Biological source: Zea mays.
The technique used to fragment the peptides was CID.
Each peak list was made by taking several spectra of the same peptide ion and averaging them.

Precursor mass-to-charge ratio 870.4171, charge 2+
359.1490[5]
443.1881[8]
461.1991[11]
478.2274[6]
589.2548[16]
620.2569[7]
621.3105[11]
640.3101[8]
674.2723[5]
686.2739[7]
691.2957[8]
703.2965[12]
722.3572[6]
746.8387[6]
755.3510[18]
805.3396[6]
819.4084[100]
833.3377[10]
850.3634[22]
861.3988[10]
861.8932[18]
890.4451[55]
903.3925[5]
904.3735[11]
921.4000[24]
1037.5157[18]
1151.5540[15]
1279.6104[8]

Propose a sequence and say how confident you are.
MVTEQNFAPTSNATTK (prob. 99%)

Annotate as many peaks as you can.
359.1490	int(TEQ)
443.1881	b4-H2O+
461.1991	b4+
589.2548	b5+
621.3105	y6+
640.3101	y12++
686.2739	b6-NH3+
703.2965	b6+
722.3572	y7+
746.8387	y14-NH3++
755.3510	y14++
819.4084	y8+
833.3377	b7-NH3+
850.3634	b7+
861.3988	precursor-H2O++
861.8932	precursor-NH3++
890.4451	y9+
903.3925	b8-H2O+
904.3735	b8-NH3+
921.4000	b8+
1037.5157	y10+
1151.5540	y11+
1279.6104	y12+